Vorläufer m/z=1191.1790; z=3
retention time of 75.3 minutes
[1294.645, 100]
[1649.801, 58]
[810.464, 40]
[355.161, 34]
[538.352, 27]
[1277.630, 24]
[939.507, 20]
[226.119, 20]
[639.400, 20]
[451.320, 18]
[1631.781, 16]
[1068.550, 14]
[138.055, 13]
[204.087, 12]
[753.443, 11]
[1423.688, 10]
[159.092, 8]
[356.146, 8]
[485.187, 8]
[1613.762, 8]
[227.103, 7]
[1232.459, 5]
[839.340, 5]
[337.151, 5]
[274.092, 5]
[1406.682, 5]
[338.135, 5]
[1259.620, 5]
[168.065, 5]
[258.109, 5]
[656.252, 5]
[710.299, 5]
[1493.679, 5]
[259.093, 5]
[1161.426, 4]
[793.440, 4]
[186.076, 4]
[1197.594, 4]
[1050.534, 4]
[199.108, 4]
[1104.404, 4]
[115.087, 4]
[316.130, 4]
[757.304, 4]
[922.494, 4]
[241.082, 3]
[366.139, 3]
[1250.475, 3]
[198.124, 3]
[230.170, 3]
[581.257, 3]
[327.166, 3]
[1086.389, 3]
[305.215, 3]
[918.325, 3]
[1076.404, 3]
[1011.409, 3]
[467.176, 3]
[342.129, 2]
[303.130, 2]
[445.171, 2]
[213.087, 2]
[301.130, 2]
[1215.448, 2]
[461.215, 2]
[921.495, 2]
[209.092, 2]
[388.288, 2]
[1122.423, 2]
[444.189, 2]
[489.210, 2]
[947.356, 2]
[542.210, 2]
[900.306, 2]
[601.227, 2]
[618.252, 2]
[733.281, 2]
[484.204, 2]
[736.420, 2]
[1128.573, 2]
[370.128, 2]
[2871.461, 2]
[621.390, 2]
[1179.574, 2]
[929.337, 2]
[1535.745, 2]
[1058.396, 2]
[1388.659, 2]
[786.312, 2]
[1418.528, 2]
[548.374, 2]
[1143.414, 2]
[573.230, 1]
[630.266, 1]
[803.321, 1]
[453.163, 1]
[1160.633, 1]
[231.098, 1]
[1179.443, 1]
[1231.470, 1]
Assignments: {"1294.645": "y9+", "810.464": "y5+", "355.161": "internal-EPQ", "538.352": "y2+", "1277.630": "y9-NH3+", "939.507": "y6+", "226.119": "internal-PQ", "639.400": "y3+", "451.320": "y1+", "1631.781": "y12-NH3+", "1068.550": "y7+", "753.443": "y4+", "1423.688": "y10+", "159.092": "Imm-W", "356.146": "internal-EPE", "485.187": "internal-EPEE", "227.103": "internal-EP", "1232.459": "b11-NH3+", "337.151": "internal-EPQ-H2O", "338.135": "internal-EPE-H2O", "258.109": "internal-QE", "656.252": "internal-PEEEGN", "710.299": "internal-PQEPEE", "259.093": "internal-EE", "793.440": "y5-NH3+", "1197.594": "y8+", "1050.534": "y7-H2O+", "199.108": "internal-EP-CO", "316.130": "internal-WE", "241.082": "internal-EE-H2O", "198.124": "internal-PQ-CO", "581.257": "internal-PQEPE", "305.215": "cleaved tag", "303.130": "b3+", "445.171": "internal-WEE", "213.087": "internal-ET-H2O", "301.130": "internal-NW", "461.215": "a4+", "921.495": "y6-H2O+", "209.092": "internal-EP-H2O", "444.189": "internal-GAWE", "489.210": "b4+", "542.210": "internal-PEEEG", "601.227": "b5-NH3+", "618.252": "b5+", "733.281": "b6+", "484.204": "internal-EPQE", "736.420": "y4-NH3+", "621.390": "y3-H2O+", "1179.574": "y8-H2O+", "1418.528": "b12-NH3+", "231.098": "internal-ET", "1231.470": "b11-H2O+"}
First choice: TSNWEDDSWGAWEETEPQEPEEEGNTSK[TMTpro]
Certainty: 99%
Could also be: n/a
Modifications: a TMTpro tag on K28; Explained intensity: 70%; Bond coverage: 14 of 27; Observed mass: 3570.515 Da

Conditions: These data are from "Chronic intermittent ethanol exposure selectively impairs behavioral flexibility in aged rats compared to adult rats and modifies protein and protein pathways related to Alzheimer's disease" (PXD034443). Sample from Rattus norvegicus. Experimental condition: material: hippocampus; time: young adult (8 weeks old at start); tmt mix: ethanol gavage and water gavage rats; fraction: 20. enzyme=trypsin. MS instrument: Q Exactive HF.